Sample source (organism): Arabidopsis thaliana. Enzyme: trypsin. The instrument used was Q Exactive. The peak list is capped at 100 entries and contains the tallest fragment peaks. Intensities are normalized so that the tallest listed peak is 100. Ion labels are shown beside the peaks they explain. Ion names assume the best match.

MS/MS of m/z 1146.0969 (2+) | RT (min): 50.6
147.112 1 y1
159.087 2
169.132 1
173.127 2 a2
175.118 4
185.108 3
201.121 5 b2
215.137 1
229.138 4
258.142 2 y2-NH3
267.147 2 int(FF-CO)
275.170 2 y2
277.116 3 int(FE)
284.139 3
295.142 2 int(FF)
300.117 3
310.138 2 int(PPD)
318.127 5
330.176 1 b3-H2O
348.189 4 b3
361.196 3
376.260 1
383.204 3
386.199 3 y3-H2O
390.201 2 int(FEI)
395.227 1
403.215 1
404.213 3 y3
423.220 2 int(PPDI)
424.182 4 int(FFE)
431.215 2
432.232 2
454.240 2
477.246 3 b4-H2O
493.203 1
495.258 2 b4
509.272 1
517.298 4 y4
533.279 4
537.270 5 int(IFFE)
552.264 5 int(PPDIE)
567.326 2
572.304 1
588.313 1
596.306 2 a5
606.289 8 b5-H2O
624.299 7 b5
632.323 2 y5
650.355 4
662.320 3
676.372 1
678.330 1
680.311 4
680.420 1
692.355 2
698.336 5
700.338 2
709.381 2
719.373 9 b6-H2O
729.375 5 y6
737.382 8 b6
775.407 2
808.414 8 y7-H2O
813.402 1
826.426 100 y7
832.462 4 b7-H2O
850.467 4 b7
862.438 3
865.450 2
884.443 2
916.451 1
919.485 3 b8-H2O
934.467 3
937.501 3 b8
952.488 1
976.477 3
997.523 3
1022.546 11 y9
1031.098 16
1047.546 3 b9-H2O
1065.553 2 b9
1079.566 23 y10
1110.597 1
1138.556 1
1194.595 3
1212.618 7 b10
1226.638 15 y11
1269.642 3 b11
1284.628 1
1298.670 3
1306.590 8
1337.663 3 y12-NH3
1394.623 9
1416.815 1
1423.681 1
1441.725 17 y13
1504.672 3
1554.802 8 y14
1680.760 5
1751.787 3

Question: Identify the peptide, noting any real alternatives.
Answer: {"SIFFEILSQFGPVPPDIEQK": "99%"}